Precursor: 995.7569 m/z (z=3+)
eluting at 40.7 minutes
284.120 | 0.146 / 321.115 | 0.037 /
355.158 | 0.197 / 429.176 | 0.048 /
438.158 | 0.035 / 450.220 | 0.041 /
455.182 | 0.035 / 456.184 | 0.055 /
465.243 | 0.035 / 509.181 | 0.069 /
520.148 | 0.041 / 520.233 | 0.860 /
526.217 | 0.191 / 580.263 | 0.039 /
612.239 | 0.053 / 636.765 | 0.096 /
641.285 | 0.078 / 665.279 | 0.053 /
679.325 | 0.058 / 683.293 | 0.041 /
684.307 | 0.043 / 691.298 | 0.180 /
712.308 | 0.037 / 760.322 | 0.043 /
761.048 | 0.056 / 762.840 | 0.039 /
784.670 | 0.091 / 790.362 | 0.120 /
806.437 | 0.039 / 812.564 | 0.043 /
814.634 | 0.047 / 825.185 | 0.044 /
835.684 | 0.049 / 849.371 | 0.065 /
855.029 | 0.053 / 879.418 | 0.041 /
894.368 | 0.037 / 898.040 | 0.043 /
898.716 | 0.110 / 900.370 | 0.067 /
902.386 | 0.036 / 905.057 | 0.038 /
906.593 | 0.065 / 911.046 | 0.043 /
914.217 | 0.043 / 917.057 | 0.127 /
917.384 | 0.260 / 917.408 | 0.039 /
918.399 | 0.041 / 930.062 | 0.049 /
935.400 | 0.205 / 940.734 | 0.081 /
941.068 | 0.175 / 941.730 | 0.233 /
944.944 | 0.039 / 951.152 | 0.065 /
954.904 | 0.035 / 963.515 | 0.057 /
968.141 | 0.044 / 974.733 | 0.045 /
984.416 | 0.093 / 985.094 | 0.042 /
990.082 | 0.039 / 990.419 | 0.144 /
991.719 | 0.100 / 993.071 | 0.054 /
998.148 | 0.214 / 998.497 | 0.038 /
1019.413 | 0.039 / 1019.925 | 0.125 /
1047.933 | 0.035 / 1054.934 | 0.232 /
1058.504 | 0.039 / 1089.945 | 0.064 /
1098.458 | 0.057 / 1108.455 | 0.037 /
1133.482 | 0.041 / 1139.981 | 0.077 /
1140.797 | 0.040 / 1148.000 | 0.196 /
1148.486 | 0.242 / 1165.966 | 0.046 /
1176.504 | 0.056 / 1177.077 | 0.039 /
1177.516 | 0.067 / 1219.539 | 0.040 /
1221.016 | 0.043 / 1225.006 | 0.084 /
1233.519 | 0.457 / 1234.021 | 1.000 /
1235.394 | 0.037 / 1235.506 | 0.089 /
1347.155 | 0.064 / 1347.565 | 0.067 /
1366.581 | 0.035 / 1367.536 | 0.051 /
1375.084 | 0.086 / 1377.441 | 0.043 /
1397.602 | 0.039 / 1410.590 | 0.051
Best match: LHC(+57.02)NSAC(+57.02)LTNTIHC(+57.02)PEEASVGNPEGAF 90%
Modified residues: carbamidomethylation on C3, carbamidomethylation on C7 and carbamidomethylation on C14
Monoisotopic mass: 2984.2851 Da
Precursor mass error: -12.1 ppm
Matched intensity: 44%
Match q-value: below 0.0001
Termini: one end was not made by the enzyme
Stretches of unproven order: L1-S5, C7-T11, I12-E16, P23-G25
Peak identities: 284.120 int PEG | 355.158 int PEGA | 520.233 y5 | 612.239 b5 | 636.765 b11^2 | 665.279 b6-H2O | 683.293 b6 | 684.307 b12-H2O^2 | 691.298 y7 | 790.362 y8 | 954.904 b16^2 | 990.082 precursor-NH3^3 | 1019.413 b17^2 | 1054.934 b18^2 | 1089.945 b19-NH3^2 | 1098.458 b19^2 | 1148.000 b20^2 | 1176.504 b21^2 | 1225.006 b22-NH3^2 | 1233.519 b22^2 | 1234.021 b22^2 isotope | 1366.581 b25-NH3^2 | 1375.084 b25^2 | 1410.590 b26^2

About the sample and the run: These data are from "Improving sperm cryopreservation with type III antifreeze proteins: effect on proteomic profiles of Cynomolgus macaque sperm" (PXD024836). Conditions of this sample: organism: Macaca fascicularis; material: sperm. Proteolytic enzyme: trypsin. Spectrometer: timsTOF Pro.